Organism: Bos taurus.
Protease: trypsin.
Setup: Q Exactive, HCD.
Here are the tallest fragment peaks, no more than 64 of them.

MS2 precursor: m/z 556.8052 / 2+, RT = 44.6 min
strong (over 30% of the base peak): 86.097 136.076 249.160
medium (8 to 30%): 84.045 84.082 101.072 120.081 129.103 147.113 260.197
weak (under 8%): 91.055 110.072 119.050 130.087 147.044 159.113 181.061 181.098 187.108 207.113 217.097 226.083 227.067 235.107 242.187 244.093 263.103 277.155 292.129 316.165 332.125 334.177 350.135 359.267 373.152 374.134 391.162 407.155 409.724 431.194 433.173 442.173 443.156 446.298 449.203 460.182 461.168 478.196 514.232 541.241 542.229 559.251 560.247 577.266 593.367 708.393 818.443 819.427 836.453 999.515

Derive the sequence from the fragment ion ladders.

The neutral mass calculated from the precursor m/z 556.8052 and charge 2+ is 1111.596 Da.

y ladder, read from the C-terminal end, beginning with water plus a proton (19.018):
y1 147.113: +128.095 = K
y2 260.197: +113.084 = L/I
y3 359.267: +99.070 = V
y4 446.298: +87.031 = S
y5 593.367: +147.069 = F
y6 708.393: +115.026 = D
y7 836.453: +128.060 = Q
y8 999.515: +163.062 = Y
Remaining mass between the last y ion and MH+: 113.09 = L/I

Record: peptide LYQDFSVLK, matched; mass 1111.591 Da, calculated. Telling L from I takes more than these masses.

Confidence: confident
Peak annotations:
147.113	y1
260.197	y2
359.267	y3
446.298	y4
593.367	y5
708.393	y6
836.453	y7
999.515	y8
277.155	b2
129.103	y1-18
130.087	y1-17
242.187	y2-18
818.443	y7-18
819.427	y7-17
409.724	y7-18^2
249.160	a2
159.113	int SV-28
187.108	int SV
207.113	int FS-28
217.097	int FS-18
235.107	int FS
244.093	int QD
263.103	int DF
292.129	int YQ
316.165	int FSV-18
332.125	int DFS-18
334.177	int FSV
350.135	int DFS
391.162	int QDF
407.155	int YQD
449.203	int DFSV
478.196	int QDFS
84.045	imm Q-17
84.082	imm K-17
86.097	imm L/I
101.072	imm Q
120.081	imm F
136.076	imm Y